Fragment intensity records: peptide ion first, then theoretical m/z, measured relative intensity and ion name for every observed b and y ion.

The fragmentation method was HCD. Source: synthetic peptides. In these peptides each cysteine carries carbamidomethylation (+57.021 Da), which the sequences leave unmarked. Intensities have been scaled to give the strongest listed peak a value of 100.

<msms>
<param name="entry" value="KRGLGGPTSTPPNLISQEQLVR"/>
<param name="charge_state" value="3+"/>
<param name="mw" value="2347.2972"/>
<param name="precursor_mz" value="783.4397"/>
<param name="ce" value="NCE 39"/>
<mzs>175.119 274.187 285.203 333.706 384.230 387.271 427.746 512.330 515.330 569.352 632.344 644.373 648.867 666.405 688.886 697.394 767.452 772.431 854.484 859.463 955.532 972.547 1085.631 1199.674 1263.680 1296.727 1376.765 1393.780</mzs>
<intensities>57 9 5 8 6 7 4 3 24 16 6 16 6 10 8 24 5 14 6 100 18 46 18 17 4 31 2 9</intensities>
<assignment>"y(1)" "y(2)" "b(2)" "b(7)^2+" "b(8)^2+" "y(3)" "b(9)^2+" "b(5)" "y(4)" "b(6)" "b(13)^2+" "y(5)" "y(11)^2+" "b(7)" "b(14)^2+" "y(12)^2+" "b(8)" "y(6)" "b(9)" "y(7)" "b(10)" "y(8)" "y(9)" "y(10)" "b(13)" "y(11)" "b(14)" "y(12)"</assignment>
</msms>

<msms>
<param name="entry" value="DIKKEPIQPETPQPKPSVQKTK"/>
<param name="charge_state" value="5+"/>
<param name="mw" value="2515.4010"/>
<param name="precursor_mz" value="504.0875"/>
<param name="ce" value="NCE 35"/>
<mzs>147.113 229.118 248.160 338.210 357.213 376.255 394.237 413.247 458.285 476.777 506.811 522.295 525.303 589.824 614.351 619.367 640.348 690.414 734.412 782.938 787.467 952.546 1012.615</mzs>
<intensities>80 18 28 9 7 14 19 19 7 20 41 11 9 19 23 30 34 14 14 18 100 15 21</intensities>
<assignment>"y(1)" "b(2)" "y(2)" "y(9)^3+" "b(3)" "y(3)" "y(7)^2+" "y(11)^3+" "y(8)^2+" "b(8)^2+" "y(9)^2+" "y(14)^3+" "b(9)^2+" "b(10)^2+" "b(5)" "y(11)^2+" "b(11)^2+" "y(6)" "y(13)^2+" "y(14)^2+" "y(7)" "b(8)" "y(9)"</assignment>
</msms>

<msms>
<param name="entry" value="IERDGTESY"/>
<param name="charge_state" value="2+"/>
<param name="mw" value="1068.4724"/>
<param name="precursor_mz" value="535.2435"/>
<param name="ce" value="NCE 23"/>
<mzs>182.081 243.134 269.113 336.669 398.156 399.235 401.190 414.180 444.707 478.701 499.203 514.262 556.225 571.283 671.252 672.331 801.374 827.353 888.406 956.396</mzs>
<intensities>76 12 100 1 5 6 14 1 51 1 1 3 1 3 2 11 69 13 50 7</intensities>
<assignment>"y(1)" "b(2)" "y(2)" "b(6)^2+" "y(3)" "b(3)" "b(7)^2+" "y(7)^2+" "b(8)^2+" "y(8)^2+" "y(4)" "b(4)" "y(5)" "b(5)" "y(6)" "b(6)" "b(7)" "y(7)" "b(8)" "y(8)"</assignment>
</msms>

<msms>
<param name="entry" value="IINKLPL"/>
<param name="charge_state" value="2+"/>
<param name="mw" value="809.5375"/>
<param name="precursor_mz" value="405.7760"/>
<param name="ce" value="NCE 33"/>
<mzs>132.102 227.175 229.155 341.218 342.239 469.313 582.397 584.377 697.461</mzs>
<intensities>2 12 100 2 14 49 6 2 1</intensities>
<assignment>"y(1)" "b(2)" "y(2)" "b(3)" "y(3)" "b(4)" "b(5)" "y(5)" "y(6)"</assignment>
</msms>

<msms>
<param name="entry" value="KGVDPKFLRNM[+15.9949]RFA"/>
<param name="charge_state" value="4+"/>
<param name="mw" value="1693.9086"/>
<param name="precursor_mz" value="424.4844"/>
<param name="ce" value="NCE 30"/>
<mzs>186.124 209.127 237.123 285.192 313.187 393.224 400.219 400.222 405.706 432.573 462.248 470.915 497.272 522.945 535.782 540.260 599.829 648.356 654.303 705.869</mzs>
<intensities>1 1 1 3 1 1 58 58 1 100 4 1 1 2 56 1 41 2 1 1</intensities>
<assignment>"b(2)" "b(6)^3+" "y(2)" "b(3)" "b(6)^2+" "y(3)" "b(4)" "y(9)^3+" "y(6)^2+" "y(10)^3+" "y(7)^2+" "y(11)^3+" "b(5)" "y(13)^3+" "y(8)^2+" "y(4)" "y(9)^2+" "y(10)^2+" "y(5)" "y(11)^2+"</assignment>
</msms>